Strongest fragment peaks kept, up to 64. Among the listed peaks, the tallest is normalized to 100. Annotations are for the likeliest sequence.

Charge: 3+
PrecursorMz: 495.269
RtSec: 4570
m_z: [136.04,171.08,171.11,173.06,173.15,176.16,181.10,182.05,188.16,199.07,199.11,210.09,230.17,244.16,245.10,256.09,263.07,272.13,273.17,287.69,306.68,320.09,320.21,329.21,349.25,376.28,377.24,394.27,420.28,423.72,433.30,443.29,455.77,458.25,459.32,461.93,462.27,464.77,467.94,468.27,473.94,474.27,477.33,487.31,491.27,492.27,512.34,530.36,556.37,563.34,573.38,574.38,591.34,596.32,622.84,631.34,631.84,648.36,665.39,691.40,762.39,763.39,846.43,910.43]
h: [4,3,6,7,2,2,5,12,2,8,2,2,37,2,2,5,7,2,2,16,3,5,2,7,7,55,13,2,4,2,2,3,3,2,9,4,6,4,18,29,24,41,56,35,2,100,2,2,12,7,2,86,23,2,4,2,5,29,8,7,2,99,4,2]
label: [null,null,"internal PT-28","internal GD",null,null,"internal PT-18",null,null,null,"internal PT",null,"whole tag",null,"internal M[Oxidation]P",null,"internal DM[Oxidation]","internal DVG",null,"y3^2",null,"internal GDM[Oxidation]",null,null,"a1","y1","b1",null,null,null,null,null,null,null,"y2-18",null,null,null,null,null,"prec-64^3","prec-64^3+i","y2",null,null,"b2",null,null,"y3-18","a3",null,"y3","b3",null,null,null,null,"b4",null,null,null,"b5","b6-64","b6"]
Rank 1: [TMT6plex]-FDVGDM[Oxidation]PTK[TMT6plex] 99%
PTMs: a TMT 6/10/11-plex tag on the N-terminus, oxidation on M6 and a TMT 6/10/11-plex tag on K9
Molecular formula: C60[13C]8H108N12[15N]2O20S
Monoisotopic mass: 1482.7794 Da
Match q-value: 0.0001
Protein: 3-oxoacyl-[acyl-carrier-protein] synthase 2 (Dhaf_3814, B8FRS0)
Protein's organism: Desulfitobacterium hafniense
Residues whose order the peaks leave open: none

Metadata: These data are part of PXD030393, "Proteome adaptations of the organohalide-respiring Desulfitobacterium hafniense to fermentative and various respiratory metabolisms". The material is from Desulfitobacterium hafniense DCB-2. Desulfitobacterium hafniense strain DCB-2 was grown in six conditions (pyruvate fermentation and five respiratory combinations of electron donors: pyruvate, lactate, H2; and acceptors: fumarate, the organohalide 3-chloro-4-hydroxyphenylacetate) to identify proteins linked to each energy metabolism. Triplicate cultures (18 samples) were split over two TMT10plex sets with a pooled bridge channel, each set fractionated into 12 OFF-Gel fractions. Proteolysis was carried out with trypsin. Measured on Orbitrap Fusion Lumos (HCD).